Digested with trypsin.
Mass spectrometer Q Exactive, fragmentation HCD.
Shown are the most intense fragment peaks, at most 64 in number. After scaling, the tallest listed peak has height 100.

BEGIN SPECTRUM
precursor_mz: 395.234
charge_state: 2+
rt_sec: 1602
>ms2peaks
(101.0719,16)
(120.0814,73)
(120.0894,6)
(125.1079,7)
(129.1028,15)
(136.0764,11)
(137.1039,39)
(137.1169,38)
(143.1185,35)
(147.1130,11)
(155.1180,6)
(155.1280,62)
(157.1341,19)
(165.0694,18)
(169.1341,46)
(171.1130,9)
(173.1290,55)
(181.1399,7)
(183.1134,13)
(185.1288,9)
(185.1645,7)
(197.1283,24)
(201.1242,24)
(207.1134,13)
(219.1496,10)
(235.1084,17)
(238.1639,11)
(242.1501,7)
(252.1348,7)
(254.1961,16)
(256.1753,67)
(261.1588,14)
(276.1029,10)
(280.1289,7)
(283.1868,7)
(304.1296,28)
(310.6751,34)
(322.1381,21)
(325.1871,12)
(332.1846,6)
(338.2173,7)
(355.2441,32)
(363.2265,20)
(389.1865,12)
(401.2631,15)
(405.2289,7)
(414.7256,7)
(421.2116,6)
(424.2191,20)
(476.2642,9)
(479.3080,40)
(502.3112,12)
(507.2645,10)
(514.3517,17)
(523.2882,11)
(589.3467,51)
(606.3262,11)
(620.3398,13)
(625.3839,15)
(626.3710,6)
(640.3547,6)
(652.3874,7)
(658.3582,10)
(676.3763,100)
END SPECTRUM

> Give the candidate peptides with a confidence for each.
- LSSFVTK[Label:13C(6)15N(2)]	99%

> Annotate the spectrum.
155.1280  y1 +K[Label:13C(6)15N(2)]
256.1753  y2 +T
355.2441  y3 +V
502.3112  y4 +F
589.3467  y5 +S
676.3763  y6 +S
201.1242  b2 +LS
137.1169  y1-H2O
238.1639  y2-H2O
338.2173  y3-NH3
658.3582  y6-H2O
183.1134  b2-H2O
173.1290  a2
207.1134  int SF-CO
235.1084  int SF
304.1296  int SSF-H2O
322.1381  int SSF
421.2116  int SSFV
120.0814  imm(F)

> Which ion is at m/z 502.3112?
At m/z 502.3112 the ion is y4, which denotes the last 4 residues (FVTK), charge 1+.